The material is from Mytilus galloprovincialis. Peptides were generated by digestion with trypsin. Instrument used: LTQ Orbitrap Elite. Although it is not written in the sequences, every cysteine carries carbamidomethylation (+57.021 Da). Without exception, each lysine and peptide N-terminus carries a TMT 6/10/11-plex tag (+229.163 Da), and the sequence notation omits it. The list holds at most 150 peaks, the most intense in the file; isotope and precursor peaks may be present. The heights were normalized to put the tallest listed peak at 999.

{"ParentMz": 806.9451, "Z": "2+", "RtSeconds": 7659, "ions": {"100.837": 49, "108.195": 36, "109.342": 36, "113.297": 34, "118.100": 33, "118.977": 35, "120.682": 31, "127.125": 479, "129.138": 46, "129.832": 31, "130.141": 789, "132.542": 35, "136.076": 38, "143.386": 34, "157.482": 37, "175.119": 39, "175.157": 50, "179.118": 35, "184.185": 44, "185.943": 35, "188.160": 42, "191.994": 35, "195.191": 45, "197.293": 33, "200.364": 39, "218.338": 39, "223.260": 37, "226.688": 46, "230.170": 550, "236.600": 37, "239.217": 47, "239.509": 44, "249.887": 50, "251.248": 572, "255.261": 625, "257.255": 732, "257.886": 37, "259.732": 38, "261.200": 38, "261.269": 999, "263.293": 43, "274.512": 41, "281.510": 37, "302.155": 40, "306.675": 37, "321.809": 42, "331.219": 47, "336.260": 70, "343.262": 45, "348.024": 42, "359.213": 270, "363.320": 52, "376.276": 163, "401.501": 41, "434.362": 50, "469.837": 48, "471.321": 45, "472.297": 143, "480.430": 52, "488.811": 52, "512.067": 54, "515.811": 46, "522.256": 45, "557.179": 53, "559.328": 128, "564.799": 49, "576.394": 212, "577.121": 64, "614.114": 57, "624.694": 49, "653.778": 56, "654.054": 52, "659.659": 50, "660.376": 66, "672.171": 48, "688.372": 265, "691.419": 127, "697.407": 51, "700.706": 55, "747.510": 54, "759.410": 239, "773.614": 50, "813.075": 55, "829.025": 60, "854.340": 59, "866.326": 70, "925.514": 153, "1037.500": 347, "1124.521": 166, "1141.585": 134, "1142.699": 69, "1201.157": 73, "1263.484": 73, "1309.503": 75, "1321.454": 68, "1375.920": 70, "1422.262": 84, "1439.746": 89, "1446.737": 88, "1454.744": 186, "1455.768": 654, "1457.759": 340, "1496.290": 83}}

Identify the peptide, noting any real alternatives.
ELSEAYDSLK
Certainty: 99%

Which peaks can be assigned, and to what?
y1 376.276, y3 576.394, y4 691.419, y6 925.514, y8 1141.585, b1 359.213, b2 472.297, b3 559.328, b4 688.372, b5 759.410, b7 1037.500, a1 331.219, a4 660.376, Y immonium 136.076, tag ion 230.170, reporter ion 127.125, reporter ion 129.138, reporter ion 130.141

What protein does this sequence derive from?
SH3 domain-containing protein (MGAL_10B073607, A0A8B6HA24), residues 140 to 149; it is shared, with other genes numbering 1.

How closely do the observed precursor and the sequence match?
Calculated m/z: 806.9454; error: -0.3 ppm.